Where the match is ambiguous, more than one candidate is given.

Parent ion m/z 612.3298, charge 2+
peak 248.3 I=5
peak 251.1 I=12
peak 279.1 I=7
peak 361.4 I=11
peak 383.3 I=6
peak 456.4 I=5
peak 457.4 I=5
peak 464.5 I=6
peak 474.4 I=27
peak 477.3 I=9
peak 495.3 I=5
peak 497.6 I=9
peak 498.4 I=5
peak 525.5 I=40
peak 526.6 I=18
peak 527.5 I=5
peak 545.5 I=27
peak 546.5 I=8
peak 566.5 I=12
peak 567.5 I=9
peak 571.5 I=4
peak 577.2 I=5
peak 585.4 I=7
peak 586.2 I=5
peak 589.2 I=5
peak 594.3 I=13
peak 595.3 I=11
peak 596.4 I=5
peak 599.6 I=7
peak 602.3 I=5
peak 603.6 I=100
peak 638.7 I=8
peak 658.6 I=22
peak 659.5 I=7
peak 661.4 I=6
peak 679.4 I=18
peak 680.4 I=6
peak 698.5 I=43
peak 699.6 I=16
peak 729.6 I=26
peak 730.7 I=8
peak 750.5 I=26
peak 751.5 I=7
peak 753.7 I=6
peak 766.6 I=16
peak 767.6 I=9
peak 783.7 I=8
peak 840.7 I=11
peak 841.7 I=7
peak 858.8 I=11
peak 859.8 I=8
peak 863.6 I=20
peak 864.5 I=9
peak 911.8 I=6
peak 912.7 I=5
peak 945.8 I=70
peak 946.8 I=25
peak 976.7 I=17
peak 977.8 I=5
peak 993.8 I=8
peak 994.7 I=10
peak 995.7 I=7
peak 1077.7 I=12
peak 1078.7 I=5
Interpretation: DYSEALALITK [very strong, 99%]
Theoretical neutral mass: 1222.6445 Da | Intensity explained: 61% | Observed mass: 1222.645 Da
Ions assigned: 603.6: precursor-H2O^2, 945.8: y9, 545.5: y5, 474.4: y4, 750.5: b7, 729.6: y7, 946.8: y9 isotope, 658.6: y6, 863.6: b8, 679.4: b6, 976.7: b9, 1077.7: b10, 566.5: b5, 251.1: a2, 361.4: y3, 840.7: y8-H2O, 864.5: b8 isotope, 477.3: b4-H2O, 546.5: y5 isotope, 730.7: y7 isotope, 659.5: y6 isotope, 279.1: b2, 751.5: b7 isotope, 680.4: b6 isotope, 661.4: b6-H2O, 248.3: y2, 495.3: b4, 977.8: b9 isotope, 456.4: y4-H2O, 1078.7: b10 isotope

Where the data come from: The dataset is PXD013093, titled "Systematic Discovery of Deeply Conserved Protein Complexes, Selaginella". Sample organism: Selaginella moellendorffii. Peptides were generated by digestion with trypsin. Data acquired on Orbitrap Fusion Lumos. MS2 resolution: low (0.5 m/z tolerance).